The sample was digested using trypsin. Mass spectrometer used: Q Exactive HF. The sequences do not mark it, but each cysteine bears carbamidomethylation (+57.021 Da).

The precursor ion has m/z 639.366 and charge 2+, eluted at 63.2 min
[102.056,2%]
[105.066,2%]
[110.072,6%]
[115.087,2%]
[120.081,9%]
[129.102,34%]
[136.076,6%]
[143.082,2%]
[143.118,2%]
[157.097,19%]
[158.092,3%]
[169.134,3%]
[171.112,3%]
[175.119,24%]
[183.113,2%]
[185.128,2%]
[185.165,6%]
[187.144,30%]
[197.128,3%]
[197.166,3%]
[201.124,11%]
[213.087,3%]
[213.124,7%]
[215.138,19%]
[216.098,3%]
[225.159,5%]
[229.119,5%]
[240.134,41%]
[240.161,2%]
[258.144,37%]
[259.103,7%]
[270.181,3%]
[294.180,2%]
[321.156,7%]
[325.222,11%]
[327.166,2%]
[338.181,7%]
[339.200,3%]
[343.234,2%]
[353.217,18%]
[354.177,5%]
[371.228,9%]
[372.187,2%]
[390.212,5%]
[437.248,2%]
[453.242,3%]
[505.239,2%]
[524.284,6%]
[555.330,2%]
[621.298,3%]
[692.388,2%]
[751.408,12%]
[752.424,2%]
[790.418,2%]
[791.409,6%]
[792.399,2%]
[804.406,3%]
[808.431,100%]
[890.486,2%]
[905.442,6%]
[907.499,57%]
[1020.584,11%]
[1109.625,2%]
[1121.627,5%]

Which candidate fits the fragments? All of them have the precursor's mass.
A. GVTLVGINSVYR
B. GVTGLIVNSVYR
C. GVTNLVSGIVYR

A; GVTLVGINSVYR.

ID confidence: very high
Fragment assignments:
175.119 y1
338.181 y2
437.248 y3
524.284 y4
751.408 y6
808.431 y7
907.499 y8
1020.584 y9
1121.627 y10
157.097 b2
258.144 b3
371.228 b4
158.092 y1-NH3
321.156 y2-NH3
621.298 y5-NH3
790.418 y7-H2O
791.409 y7-NH3
240.134 b3-H2O
353.217 b4-H2O
129.102 a2
343.234 a4
143.118 GI-CO internal
171.112 GI internal
183.113 VT-H2O internal
187.144 TL-CO internal
197.128 TL-H2O internal
201.124 VT internal
215.138 TL internal
270.181 LVG internal
372.187 GINS internal
136.076 imm. Y